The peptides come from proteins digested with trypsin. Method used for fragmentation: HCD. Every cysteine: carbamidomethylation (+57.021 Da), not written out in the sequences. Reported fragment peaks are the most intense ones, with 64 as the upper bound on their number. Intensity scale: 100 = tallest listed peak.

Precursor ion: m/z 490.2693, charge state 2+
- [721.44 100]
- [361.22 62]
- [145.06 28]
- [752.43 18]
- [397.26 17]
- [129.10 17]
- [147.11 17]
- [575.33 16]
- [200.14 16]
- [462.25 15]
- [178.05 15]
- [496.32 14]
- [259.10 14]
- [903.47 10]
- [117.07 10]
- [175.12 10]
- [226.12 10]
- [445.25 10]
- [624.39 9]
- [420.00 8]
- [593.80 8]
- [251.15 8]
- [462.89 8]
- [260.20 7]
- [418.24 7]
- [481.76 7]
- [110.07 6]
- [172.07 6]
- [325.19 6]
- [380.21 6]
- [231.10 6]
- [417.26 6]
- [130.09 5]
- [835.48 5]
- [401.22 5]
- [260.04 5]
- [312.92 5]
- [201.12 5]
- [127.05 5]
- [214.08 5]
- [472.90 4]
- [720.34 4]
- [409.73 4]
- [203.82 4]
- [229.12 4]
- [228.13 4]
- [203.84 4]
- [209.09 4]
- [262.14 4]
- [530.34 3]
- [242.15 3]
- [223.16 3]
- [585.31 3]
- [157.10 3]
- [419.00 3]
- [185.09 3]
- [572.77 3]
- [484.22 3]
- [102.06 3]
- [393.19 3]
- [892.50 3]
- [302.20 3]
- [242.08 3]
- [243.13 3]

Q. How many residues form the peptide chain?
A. Length: 9 residues.

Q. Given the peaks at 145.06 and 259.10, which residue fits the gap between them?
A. Gap: 114.04 | Match: asparagine (N) | Residue mass: 114.04

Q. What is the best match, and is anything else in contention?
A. SGNPQVHIK (0.99)

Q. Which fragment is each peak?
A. {"147.11": "y(1)", "260.20": "y(2)", "397.26": "y(3)", "496.32": "y(4)", "624.39": "y(5)", "721.44": "y(6)", "361.22": "y(6)++", "835.48": "y(7)", "418.24": "y(7)++", "892.50": "y(8)", "145.06": "b(2)", "259.10": "b(3)", "484.22": "b(5)", "720.34": "b(7)", "129.10": "y(1)-H2O", "130.09": "y(1)-NH3", "409.73": "y(7)-NH3++", "127.05": "b(2)-H2O", "242.08": "b(3)-NH3", "117.07": "a(2)", "481.76": "prec-NH3++", "172.07": "int(GN)", "200.14": "int(QV-CO)", "223.16": "int(HI-CO)", "226.12": "int(PQ)", "228.13": "int(QV)", "251.15": "int(HI)", "325.19": "int(PQV)", "462.25": "int(PQVH)", "575.33": "int(PQVHI)", "110.07": "immonium H"}

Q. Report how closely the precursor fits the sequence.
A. The calculated m/z equals 490.2696; accordingly, the error equals -0.6 ppm.

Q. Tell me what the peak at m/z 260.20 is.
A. Ion: y(2). m/z: 260.20. Corresponds to the last 2 residues (IK), charge 1+.

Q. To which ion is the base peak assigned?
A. The ion at m/z 721.44 is y(6), corresponding to the last 6 residues (PQVHIK), charge 1+.